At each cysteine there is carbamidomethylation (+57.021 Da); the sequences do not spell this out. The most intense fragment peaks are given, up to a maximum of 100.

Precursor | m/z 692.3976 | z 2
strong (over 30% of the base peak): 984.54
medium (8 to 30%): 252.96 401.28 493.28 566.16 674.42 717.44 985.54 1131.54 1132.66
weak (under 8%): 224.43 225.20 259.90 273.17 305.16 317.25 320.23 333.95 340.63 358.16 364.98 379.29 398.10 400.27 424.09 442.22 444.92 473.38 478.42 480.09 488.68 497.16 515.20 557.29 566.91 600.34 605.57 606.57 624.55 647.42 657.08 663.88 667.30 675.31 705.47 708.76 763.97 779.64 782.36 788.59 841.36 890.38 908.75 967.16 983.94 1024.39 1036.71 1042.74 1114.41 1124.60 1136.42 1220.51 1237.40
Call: (+26)-LLFPAVDDNLLK (fairly high, 85%)
Error: -0.2 ppm; Bonds covered: 6 of 11; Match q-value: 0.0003; Protein: DNA topoisomerase 2-beta (TOP2B, Q02880); Species: Homo sapiens; Precursor neutral mass: 1382.781 Da
What each peak is: 717.44 -> y6, 984.54 -> y9, 1131.54 -> y10, 566.16 -> y10^2, 252.96 -> b2, 400.27 -> b3, 497.16 -> b4, 667.30 -> b6, 782.36 -> b7, 1124.60 -> b10, 1220.51 -> b11-NH3, 985.54 -> y9+i

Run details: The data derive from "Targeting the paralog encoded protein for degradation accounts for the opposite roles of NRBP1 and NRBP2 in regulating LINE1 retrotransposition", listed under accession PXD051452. Origin (species): Homo sapiens. Peptides were produced with trypsin as the protease. Expect fragment mass errors of up to 0.5 m/z.